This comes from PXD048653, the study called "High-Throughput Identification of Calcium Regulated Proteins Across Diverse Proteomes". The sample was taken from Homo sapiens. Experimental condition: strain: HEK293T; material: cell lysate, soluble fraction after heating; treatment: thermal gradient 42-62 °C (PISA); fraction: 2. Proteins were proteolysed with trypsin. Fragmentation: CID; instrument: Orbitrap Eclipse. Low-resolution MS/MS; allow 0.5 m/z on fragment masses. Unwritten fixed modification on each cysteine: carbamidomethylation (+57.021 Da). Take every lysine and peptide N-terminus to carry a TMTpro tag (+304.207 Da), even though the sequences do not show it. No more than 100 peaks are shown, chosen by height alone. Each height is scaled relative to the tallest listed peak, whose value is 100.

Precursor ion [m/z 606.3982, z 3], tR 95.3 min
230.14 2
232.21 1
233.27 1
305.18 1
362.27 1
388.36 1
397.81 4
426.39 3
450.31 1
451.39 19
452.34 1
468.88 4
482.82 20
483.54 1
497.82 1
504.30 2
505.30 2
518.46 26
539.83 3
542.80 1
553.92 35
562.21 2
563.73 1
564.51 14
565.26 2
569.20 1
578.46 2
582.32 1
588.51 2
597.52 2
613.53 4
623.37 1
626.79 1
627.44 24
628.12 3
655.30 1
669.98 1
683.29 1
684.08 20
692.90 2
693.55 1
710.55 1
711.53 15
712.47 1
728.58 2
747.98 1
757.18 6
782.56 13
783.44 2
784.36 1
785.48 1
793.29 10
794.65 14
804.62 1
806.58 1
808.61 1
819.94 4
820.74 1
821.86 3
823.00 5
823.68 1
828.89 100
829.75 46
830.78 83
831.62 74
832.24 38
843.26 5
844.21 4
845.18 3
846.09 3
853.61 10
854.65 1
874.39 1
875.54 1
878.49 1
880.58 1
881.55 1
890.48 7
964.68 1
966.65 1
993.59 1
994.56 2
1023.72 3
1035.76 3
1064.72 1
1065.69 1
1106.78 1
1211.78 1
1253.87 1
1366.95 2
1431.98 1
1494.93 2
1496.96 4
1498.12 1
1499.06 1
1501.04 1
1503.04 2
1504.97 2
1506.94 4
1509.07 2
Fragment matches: b6++ (553.92); b5++ (518.46); b7++ (627.44); b8++ (684.08); b4++ (482.82); y1+ (451.39); y3+ (711.53); y2+ (564.51); b2+ (794.65); y4+ (782.56); y5+ (853.61); b2++ (397.81); y7+ (1023.72); b3++ (426.39); b5+ (1035.76); y8++ (728.58); y4+ M+1 (783.44); y5+ M+1 (854.65); y1+ M+1 (452.34); y3+ M+1 (712.47)
Leading candidate: GKGLAAFLK [firm]
Elemental formula: C67[13C]21H148N14[15N]6O19; Theoretical neutral mass: 1816.1756 Da; Matched intensity: 32%; Bonds covered: 8 of 8; Protein: Splicing factor 3B subunit 1 (SF3B1, O75533); Position in protein: 740-748; Protein's organism: Homo sapiens; Order not fixed by the main ion series: none